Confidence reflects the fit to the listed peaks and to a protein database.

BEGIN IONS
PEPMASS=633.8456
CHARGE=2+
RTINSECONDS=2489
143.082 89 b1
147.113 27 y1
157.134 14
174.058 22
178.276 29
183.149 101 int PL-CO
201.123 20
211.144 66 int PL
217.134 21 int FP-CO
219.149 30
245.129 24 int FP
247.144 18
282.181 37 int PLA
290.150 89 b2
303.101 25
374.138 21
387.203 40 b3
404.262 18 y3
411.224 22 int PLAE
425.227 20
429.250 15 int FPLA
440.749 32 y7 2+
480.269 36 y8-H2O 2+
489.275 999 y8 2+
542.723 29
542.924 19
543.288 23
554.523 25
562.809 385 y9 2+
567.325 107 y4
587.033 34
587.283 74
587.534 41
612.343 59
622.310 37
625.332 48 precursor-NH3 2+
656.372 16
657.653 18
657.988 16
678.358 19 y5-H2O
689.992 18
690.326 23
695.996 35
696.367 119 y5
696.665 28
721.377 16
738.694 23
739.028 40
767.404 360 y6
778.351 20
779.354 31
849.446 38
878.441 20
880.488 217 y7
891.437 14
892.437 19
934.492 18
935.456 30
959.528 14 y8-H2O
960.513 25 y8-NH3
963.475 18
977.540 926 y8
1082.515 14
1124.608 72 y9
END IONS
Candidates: {"(carb)-VFPLAEYRTK": "probable, 85%"}
PTMs: carbamylation on the N-terminus
Elemental formula: C59H91N15O16
Theoretical neutral mass: 1265.6768 Da
Precursor mass error: -0.1 ppm
Matched intensity: 80%
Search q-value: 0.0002
Residues whose order the peaks leave open: R8-T9

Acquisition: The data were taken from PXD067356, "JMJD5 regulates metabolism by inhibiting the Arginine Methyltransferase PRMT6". Species in the dataset: Homo sapiens and Mus musculus. Sample conditions: genotype: JMJD5 wild type. The digest was prepared with trypsin. Run on Orbitrap Fusion Lumos, fragmented with HCD.